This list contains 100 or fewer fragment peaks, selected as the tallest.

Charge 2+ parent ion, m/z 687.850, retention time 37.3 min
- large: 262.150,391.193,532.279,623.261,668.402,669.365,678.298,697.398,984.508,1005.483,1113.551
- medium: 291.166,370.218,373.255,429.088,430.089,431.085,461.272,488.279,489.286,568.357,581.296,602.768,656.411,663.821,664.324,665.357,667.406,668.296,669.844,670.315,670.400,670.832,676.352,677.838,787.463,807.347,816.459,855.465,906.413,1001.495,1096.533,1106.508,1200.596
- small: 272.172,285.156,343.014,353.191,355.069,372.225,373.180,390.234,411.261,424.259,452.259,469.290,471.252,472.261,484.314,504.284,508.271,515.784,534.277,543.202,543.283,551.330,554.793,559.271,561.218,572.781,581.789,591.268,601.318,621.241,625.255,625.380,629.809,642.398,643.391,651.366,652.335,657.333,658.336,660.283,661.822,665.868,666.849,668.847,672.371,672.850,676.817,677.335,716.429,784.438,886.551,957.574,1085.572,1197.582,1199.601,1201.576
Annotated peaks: y2 262.15 | y3 391.19 | y5 591.27 | y6 678.30 | y7 807.35 | y8 906.41 | y9 1005.48 | y10++ 581.30 | b3 370.22 | b4 469.29 | b5 568.36 | b6 697.40 | b7 784.44 | b8 855.47 | b9 984.51 | b10 1113.55 | b11 1200.60 | y3-H2O 373.18 | y10-NH3++ 572.78 | y11-NH3++ 629.81 | b3-NH3 353.19 | b4-NH3 452.26 | b5-NH3 551.33 | b10-NH3 1096.53
Interpretation: VNRVVESAQ(deam)ESR
Reliability: 99%
Mods: deamidation on Q9
Molecular formula: C55H95N19O22
Theoretical neutral mass: 1373.6899 Da
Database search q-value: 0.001
Observed mass: 1373.685 Da
Order taken from the database: V1-N2

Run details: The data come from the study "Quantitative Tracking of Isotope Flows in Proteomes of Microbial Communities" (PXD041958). Sample details: organism: acid mine drainage microbial community; material: biofilm; time: time point 0; setting: laboratory bioreactor, 40 °C, aerobic. The protease here was trypsin. Instrument used: LTQ Orbitrap Velos. Fragmentation used: CID.